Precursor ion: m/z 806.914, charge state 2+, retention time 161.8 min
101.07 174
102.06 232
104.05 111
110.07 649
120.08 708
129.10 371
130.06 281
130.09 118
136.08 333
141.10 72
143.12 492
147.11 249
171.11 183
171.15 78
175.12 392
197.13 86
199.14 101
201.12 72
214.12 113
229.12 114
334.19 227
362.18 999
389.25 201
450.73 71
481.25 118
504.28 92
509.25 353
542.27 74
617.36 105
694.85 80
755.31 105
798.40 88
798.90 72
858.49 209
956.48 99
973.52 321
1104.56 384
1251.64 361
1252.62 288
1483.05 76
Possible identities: {"(pyro)-QLHFMDQLLDTIR": "very high"}
Modified residues: cyclisation to pyroglutamate on the N-terminus
Elemental formula: C72H113N19O21S
Monoisotopic mass: 1611.8079 Da
Intensity explained: 64%
Backbone bonds with an ion: 9 of 12
Protein match: HAUS augmin-like complex subunit 7 (HAUS7, Q99871)
Location: 126-138
Species: Homo sapiens
Measured neutral mass: 1611.813 Da
Order not shown by the fragments: Q1-L2, Q7-L8, T11-I12
Marked peaks: imm. Q at 101.07 | imm. M at 104.05 | imm. H at 110.07 | imm. F at 120.08 | y1 at 175.12 | a2 at 197.13 | LD-CO internal at 201.12 | LD internal at 229.12 | a3 at 334.19 | b3 at 362.18 | y3 at 389.25 | a4 at 481.25 | y4 at 504.28 | b4 at 509.25 | y5 at 617.36 | y11++ at 694.85 | b6 at 755.31 | p-NH3++ at 798.40 | y7 at 858.49 | y8 at 973.52 | y9 at 1104.56 | y10 at 1251.64

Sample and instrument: In terms of species, the sample is from Homo sapiens. Cleavage enzyme: trypsin. For these spectra the fragmentation method was HCD.